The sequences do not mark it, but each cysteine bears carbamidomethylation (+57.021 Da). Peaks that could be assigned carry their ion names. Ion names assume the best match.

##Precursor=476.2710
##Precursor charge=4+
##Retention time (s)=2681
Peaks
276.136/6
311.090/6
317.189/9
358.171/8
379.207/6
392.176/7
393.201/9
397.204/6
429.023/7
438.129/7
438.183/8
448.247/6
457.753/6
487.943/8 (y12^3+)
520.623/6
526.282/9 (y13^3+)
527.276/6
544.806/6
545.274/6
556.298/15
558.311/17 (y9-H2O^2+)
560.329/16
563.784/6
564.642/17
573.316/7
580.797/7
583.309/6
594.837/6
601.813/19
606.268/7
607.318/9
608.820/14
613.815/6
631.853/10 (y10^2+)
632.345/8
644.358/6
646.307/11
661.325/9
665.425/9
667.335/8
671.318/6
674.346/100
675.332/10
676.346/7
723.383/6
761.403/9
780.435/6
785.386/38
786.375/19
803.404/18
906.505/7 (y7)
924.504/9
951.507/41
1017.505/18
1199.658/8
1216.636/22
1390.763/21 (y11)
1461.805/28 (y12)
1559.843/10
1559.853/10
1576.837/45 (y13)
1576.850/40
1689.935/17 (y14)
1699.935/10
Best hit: VILDAKENIFRDIEVK
Estimated probability: 90%
Modified residues: none; Bonds covered: 6 of 15; Neutral mass: 1901.055 Da; Order not shown by the fragments: V1-I2, E7-I9, F10-K16

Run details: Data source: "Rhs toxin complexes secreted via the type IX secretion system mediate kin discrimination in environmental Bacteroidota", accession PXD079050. The origin of the sample is Chryseobacterium nematophagum. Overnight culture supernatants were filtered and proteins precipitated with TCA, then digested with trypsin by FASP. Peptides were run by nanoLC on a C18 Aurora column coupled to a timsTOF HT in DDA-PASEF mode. Sample conditions: material: culture supernatant (secreted proteins); genotype: wild type; time: overnight culture; extract: TCA precipitation. Digestion enzyme: trypsin. The instrument used was timsTOF HT.